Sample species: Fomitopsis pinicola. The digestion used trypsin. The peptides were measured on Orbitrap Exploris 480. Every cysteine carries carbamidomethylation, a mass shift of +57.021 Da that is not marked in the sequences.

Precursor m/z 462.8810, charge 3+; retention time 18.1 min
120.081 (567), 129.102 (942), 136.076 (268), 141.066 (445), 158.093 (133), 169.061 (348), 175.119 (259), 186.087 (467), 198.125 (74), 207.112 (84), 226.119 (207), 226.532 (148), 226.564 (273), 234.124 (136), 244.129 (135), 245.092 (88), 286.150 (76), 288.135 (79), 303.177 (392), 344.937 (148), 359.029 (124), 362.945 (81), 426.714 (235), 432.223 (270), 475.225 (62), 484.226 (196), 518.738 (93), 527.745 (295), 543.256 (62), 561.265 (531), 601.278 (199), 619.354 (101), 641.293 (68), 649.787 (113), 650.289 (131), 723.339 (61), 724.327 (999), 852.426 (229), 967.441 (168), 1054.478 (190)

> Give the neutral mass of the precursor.
It comes to 1385.621 Da, via (m/z − 1.00728) × 3.

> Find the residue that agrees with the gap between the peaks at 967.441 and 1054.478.
gap=87.037; residue=serine (S); residue mass=87.032

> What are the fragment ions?
y1 +R (175.12), y2 +Q (303.18), y3 +E (432.22), y4 +E (561.27), y5 +Y (724.33), y6 +K (852.43), y6++ (426.71), y7 +D (967.44), y7++ (484.23), y8 +S (1054.48), y8++ (527.75), y9++ +F (601.28), b2 +AN (186.09), y2-NH3 (286.15), y4-H2O (543.26), y7-H2O++ (475.23), y8-H2O++ (518.74), y10-NH3++ (649.79), b2-NH3 (169.06), a2 (158.09), int. DK (244.13), immonium F (120.08), immonium Y (136.08), y10-NH3++ M+1 (650.29)

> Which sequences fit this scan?
ANFSDKYEEQR
How sure: 99%
Also possible: none in contention

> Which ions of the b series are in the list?
b2.

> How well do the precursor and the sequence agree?
The error is 0.0 ppm relative to the theoretical m/z of 462.8810.

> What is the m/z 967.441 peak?
You are looking at y7 at m/z 967.441, which corresponds to the last 7 residues (DKYEEQR), charge 1+.

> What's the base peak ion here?
That peak, m/z 724.327, is y5: the last 5 residues (YEEQR), charge 1+.